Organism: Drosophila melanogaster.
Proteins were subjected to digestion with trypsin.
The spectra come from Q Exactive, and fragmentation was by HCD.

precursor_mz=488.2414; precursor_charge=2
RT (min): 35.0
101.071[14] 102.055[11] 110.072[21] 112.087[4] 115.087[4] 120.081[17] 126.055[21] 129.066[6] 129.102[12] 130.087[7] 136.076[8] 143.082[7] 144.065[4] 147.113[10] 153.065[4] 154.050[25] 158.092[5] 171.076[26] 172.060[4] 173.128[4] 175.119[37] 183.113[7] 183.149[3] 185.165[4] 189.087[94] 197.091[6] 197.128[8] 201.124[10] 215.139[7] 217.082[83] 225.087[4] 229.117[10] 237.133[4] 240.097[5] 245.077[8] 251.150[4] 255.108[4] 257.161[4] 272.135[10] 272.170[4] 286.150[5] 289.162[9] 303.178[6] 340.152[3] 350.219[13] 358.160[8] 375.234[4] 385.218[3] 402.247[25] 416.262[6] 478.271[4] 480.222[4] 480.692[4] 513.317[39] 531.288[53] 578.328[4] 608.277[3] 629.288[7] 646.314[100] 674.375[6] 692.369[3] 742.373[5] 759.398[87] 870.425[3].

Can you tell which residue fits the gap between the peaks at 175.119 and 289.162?
Gap of 114.043 observed, consistent with residue mass 114.043 for asparagine (N).

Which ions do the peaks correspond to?
175.119  y1+ +R
289.162  y2+ +N
402.247  y3+ +L
531.288  y4+ +E
646.314  y5+ +D
759.398  y6+ +I
217.082  b2+ +SE
158.092  y1-NH3+
272.135  y2-NH3+
385.218  y3-NH3+
629.288  y5-NH3+
742.373  y6-NH3+
870.425  y7-H2O+
189.087  a2+
201.124  int. ID-CO
229.117  int. ID
245.077  int. DE
340.152  int. EID-H2O
358.160  int. EID
102.055  immonium E
112.087  immonium R-NH3

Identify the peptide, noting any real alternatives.
SEIDELNR
Chance of being right: 99%

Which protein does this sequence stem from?
Serine/threonine-protein kinase PITSLRE (Pitslre, Q9VPC0), residues 765 to 772.

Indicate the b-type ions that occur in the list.
b2.

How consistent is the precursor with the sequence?
Taking 488.2407 as the calculated m/z, the error equals +1.4 ppm.

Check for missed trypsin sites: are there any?
None present.